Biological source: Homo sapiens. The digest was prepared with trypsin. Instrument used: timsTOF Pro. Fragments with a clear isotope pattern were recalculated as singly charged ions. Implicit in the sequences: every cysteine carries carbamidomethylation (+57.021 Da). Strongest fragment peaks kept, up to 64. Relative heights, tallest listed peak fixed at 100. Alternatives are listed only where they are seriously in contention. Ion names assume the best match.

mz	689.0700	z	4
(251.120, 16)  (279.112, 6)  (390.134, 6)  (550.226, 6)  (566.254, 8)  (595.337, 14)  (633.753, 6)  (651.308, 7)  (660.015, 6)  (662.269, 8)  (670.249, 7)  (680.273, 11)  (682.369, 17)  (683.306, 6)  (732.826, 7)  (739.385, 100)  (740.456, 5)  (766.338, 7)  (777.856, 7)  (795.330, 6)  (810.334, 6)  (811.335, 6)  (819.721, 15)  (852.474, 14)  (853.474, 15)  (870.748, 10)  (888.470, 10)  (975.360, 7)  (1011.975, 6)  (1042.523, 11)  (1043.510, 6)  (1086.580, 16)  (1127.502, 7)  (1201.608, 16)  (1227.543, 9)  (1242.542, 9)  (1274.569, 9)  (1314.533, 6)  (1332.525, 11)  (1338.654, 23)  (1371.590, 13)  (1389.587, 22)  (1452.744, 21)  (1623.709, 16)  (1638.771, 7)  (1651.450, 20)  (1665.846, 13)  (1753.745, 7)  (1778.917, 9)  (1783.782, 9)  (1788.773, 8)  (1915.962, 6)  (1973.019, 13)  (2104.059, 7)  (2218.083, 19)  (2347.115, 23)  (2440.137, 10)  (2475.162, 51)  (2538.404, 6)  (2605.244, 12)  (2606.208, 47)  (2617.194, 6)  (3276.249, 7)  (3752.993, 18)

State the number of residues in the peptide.
Length: 24 residues.

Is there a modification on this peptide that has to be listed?
Yes, it is modified: deamidation on N5.

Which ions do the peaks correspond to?
a2 = 251.120 | b2 = 279.112 | internal-MEE = 390.134 | y5 = 595.337 | y6 = 682.369 | y7 = 739.385 | y8 = 852.474 | y8 isotope = 853.474 | b8 = 975.360 | y19-18^2 = 1042.523 | y10 = 1086.580 | y11 = 1201.608 | y12 = 1338.654 | y15 = 1665.846 | y16 = 1778.917 | y17 = 1915.962 | y18 = 1973.019 | y22 = 2475.162 | y23 = 2606.208

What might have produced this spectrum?
* FMEEN[+0.9840]EGHIVDIHDFSLGSSPHVR	strong, 90%

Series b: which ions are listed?
b2 and b8.

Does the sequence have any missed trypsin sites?
No missed sites.